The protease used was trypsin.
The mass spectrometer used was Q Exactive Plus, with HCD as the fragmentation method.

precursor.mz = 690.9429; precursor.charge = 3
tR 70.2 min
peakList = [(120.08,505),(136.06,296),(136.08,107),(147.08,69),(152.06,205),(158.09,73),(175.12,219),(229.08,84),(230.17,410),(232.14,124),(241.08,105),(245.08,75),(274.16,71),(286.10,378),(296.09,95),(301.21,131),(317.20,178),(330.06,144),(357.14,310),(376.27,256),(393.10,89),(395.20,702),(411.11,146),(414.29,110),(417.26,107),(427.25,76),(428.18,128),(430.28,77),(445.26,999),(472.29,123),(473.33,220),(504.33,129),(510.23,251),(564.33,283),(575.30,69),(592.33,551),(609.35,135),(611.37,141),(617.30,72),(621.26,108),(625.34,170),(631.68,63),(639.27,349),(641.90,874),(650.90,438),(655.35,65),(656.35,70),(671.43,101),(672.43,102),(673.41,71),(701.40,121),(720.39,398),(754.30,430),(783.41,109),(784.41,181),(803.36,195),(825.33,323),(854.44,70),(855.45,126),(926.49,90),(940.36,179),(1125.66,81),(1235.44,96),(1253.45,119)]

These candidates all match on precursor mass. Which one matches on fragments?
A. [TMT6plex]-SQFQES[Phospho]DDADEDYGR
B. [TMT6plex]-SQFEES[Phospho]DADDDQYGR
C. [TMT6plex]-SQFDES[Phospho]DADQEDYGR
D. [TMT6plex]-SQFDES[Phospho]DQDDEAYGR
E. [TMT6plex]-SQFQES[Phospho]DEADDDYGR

Candidate A.

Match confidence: firm, 99%
Labelled peaks:
- 175.12: y1
- 232.14: y2
- 395.20: y3
- 510.23: y4
- 639.27: y5
- 754.30: y6
- 825.33: y7
- 940.36: y8
- 317.20: b1
- 445.26: b2
- 592.33: b3
- 720.39: b4
- 158.09: y1-NH3
- 621.26: y5-H2O
- 1253.45: y11-H3PO4
- 427.25: b2-H2O
- 575.30: b3-NH3
- 417.26: a2
- 564.33: a3
- 245.08: int. DE
- 120.08: imm F
- 136.08: imm Y
- 230.17: cleaved tag